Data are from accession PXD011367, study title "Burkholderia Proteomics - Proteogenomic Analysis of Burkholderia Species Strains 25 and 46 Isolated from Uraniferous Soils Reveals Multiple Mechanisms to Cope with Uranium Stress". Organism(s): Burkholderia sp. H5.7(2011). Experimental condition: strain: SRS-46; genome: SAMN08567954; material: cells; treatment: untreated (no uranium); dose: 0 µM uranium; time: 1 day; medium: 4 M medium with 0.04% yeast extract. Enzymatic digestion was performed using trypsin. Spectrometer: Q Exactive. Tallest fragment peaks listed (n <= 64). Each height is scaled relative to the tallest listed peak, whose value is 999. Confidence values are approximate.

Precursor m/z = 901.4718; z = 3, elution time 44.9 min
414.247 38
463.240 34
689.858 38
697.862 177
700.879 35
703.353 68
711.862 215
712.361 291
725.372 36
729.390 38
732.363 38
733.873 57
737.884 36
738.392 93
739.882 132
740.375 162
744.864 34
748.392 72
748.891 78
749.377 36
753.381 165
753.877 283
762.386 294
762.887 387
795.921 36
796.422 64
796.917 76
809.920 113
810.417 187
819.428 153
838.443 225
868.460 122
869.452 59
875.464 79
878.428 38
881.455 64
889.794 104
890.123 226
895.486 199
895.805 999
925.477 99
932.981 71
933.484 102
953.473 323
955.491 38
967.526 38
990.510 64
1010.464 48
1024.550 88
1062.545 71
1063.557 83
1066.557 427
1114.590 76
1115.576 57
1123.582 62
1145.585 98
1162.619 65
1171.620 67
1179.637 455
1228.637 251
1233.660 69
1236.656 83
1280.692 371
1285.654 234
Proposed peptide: VGTRPE(+57.02)VEVFNHTIIDNATTLYR
Confidence: speculative
Other possibilities: VGTRPEVEVFNH(+57.02)TIIDNATTLYR (speculative)
Same sequence; the site is what is uncertain.
Observed mass: 2701.394 Da
Peak annotations, assuming the first:
mz,ion
414.247,b_4
463.240,b_8++
703.353,b_12-NH3++
711.862,b_12++
712.361,b_12++ M+1
753.381,b_13-H2O++
753.877,b_13-NH3++
762.386,b_13++
762.887,b_13++ M+1
796.422,b_7
809.920,b_14-H2O++
810.417,b_14-NH3++
838.443,y_7
875.464,b_15++
895.805,p-NH3+++
925.477,b_8
932.981,b_16++
933.484,b_16++ M+1
953.473,y_8
1024.550,b_9
1066.557,y_9
1162.619,y_10-NH3
1171.620,b_10
1179.637,y_10
1280.692,y_11
1285.654,b_11